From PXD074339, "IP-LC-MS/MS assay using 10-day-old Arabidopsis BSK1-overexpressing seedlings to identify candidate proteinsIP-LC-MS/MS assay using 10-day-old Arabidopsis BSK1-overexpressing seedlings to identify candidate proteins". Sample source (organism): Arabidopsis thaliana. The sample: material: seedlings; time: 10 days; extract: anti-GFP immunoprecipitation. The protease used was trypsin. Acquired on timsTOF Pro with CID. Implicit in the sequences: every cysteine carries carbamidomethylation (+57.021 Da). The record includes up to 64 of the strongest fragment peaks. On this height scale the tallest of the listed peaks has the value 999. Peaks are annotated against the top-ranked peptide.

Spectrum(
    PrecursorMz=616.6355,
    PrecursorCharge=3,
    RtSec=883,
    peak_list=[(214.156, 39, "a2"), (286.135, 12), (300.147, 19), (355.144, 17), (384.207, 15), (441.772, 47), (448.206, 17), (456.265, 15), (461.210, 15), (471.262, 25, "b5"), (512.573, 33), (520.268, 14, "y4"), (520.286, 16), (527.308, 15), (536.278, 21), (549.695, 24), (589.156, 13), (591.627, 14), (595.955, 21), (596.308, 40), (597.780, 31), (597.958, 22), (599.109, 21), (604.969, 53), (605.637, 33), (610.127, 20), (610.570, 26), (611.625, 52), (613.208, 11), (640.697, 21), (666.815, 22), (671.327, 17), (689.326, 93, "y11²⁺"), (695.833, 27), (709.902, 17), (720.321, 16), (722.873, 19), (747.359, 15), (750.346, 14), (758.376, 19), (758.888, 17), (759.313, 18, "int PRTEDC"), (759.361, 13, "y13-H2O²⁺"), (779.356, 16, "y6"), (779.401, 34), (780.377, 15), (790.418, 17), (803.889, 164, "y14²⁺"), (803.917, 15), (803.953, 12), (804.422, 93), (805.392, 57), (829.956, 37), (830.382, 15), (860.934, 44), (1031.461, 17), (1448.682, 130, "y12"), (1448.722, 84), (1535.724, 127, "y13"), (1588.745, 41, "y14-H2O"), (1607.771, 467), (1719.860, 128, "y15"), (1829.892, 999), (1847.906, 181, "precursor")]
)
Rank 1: QIASAPRTEDCVGCKR
Probability: 90%
Mods: only the fixed ones; Formula: C73H126N26O26S2; Theoretical neutral mass: 1846.8778 Da; Precursor error: +3.7 ppm; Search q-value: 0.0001; Protein: Photosystem I iron-sulfur center (psaC, P62090); Species: Arabidopsis thaliana